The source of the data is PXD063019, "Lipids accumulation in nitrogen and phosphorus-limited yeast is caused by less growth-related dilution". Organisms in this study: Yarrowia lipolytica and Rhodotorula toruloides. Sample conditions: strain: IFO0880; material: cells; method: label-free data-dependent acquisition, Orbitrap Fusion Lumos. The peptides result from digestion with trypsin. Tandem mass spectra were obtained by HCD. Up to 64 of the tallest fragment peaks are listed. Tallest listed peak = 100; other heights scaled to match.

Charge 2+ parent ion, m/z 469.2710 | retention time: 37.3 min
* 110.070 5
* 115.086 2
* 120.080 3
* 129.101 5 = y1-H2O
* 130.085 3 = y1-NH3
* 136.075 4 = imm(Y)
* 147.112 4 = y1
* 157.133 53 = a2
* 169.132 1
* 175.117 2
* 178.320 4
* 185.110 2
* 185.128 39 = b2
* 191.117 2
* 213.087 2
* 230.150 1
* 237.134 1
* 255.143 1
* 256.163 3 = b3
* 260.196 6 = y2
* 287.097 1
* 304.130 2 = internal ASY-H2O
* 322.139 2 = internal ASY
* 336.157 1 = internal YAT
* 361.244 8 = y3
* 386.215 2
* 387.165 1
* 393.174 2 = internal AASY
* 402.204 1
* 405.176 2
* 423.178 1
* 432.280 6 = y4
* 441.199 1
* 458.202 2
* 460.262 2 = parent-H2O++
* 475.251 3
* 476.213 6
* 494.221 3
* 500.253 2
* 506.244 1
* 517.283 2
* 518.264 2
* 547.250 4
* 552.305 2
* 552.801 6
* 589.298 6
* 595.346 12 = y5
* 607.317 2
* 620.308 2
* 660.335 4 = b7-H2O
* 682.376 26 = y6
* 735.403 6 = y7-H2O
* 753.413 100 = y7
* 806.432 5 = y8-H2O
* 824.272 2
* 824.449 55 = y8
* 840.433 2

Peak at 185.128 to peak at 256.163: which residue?
Taking the difference yields 71.035, in agreement with alanine (A), residue mass 71.037.

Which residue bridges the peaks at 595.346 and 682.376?
A difference of 87.030 is observed; it matches serine (S), residue mass 87.032.

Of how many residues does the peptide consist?
Its length is 9 residues.

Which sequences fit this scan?
LAASYATLK [99%]